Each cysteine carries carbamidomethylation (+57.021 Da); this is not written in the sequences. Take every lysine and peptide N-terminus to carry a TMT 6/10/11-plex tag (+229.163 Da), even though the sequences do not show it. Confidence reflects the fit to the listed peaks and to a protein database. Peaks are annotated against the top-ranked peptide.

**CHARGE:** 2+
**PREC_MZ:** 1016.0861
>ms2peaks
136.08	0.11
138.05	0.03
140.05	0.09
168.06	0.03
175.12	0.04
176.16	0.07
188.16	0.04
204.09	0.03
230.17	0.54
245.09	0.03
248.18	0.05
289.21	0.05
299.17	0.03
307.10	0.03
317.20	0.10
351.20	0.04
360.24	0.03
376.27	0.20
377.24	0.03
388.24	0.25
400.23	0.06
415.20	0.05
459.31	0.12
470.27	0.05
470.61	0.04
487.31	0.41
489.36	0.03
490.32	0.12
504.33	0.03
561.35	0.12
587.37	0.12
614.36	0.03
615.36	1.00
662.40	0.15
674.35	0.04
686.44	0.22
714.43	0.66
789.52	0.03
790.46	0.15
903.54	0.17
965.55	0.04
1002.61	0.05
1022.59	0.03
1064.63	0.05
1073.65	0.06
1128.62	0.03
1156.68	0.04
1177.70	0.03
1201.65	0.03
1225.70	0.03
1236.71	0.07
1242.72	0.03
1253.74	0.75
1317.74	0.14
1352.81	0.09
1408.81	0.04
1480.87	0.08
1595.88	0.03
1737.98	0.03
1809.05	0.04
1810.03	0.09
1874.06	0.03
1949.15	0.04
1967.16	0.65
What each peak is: [(615.36, "b4"), (1253.74, "y10-CH4SO"), (714.43, "b5"), (230.17, "whole tag"), (487.31, "b3"), (388.24, "b2"), (686.44, "a5"), (376.27, "y1"), (903.54, "y6"), (790.46, "y5"), (662.40, "y4"), (1317.74, "y10"), (459.31, "a3"), (561.35, "y3"), (490.32, "y2"), (587.37, "a4"), (317.20, "b1"), (1352.81, "y11-CH4SO"), (1480.87, "y12-CH4SO"), (1073.65, "y8"), (1002.61, "y7"), (1064.63, "b9-CH4SO"), (289.21, "a1"), (415.20, "internal VPM[+15.9949]A"), (1156.68, "y9-CH4SO"), (360.24, "a2"), (245.09, "internal PM[+15.9949]"), (1128.62, "b9"), (299.17, "internal AVQ")]
Top hit: SAVQVPM[+15.9949]AVIQTANK
Conf.: 99%
Modifications: oxidation on M7
Molecular formula: C83[13C]8H157N21[15N]2O26S
Theoretical neutral mass: 2030.1600 Da
Mass error: -1.2 ppm
Explained intensity: 73%
Bond coverage: 13 of 14
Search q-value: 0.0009
Protein's organism: Nematostella vectensis
Residues whose order the peaks leave open: P6-M7

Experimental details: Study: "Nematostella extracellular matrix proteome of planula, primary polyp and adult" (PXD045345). Biological source: Nematostella vectensis. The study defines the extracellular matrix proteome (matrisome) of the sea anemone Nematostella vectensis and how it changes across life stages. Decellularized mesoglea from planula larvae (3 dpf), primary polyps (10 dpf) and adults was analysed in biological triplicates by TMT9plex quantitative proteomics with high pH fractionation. Sample details: material: decellularized mesoglea (extracellular matrix). Protease: trypsin. Recorded on Q Exactive.